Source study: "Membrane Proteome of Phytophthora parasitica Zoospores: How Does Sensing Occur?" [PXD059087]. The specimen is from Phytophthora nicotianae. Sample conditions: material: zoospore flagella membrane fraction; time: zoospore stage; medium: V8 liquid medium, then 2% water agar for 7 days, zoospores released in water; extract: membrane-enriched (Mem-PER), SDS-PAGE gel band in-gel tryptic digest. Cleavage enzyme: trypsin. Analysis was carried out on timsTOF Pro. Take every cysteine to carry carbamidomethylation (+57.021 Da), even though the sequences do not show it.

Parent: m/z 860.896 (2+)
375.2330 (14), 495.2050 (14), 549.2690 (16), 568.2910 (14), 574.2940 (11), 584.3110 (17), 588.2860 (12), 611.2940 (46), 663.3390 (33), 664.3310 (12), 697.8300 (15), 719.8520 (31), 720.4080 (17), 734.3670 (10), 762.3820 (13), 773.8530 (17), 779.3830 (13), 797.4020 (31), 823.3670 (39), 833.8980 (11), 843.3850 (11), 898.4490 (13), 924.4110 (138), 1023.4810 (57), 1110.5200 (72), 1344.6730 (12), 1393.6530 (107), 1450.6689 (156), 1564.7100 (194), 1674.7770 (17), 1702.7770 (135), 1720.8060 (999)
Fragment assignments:
* 375.2330 = y3 +DLK
* 663.3390 = y6 +NSS
* 823.3670 = y7 +C
* 924.4110 = y8 +T
* 1023.4810 = y9 +V
* 1110.5200 = y10 +S
* 1393.6530 = y12 +PW
* 1450.6689 = y13 +G
* 1564.7100 = y14 +N
* 611.2940 = b6
* 797.4020 = b8 +SV
* 898.4490 = b9 +T
* 773.8530 = y14-H2O++
* 779.3830 = b8-H2O
* 1720.8060 = p
Best candidate: GVNGPWSVTCNSSDLK, good
Formula: C72H113N21O26S | Calculated monoisotopic mass: 1719.7886 Da | Cleavages seen: 9 of 15 | Organism: Phytophthora nicotianae | Precursor neutral mass: 1719.777 Da